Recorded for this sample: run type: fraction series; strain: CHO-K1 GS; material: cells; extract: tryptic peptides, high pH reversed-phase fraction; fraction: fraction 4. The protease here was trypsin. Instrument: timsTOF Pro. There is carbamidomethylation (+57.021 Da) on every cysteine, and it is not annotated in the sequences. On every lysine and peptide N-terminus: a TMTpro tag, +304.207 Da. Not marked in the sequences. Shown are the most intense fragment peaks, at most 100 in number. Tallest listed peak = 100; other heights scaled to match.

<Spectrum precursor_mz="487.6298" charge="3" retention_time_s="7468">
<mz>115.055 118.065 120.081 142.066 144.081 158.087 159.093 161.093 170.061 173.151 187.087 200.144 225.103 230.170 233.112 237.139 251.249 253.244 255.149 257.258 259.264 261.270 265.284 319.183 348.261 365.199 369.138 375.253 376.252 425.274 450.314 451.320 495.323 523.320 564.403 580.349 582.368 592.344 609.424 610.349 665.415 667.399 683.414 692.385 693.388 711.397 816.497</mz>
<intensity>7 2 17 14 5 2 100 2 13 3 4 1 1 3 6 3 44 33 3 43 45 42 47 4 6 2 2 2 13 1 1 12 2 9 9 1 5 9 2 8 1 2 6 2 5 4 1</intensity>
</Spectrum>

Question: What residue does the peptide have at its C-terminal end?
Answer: K (lysine).

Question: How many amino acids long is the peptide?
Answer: Residue count: 7.

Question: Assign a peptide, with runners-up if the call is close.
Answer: AFSTWLK
How sure: high

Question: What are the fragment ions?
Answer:
- imm. F, 120.081
- imm. W, 159.093
- a1, 348.261
- b1, 376.252
- y1, 451.320
- a2, 495.323
- b2, 523.320
- y2, 564.403
- b3-H2O, 592.344
- b3, 610.349
- b4-H2O, 693.388
- b4, 711.397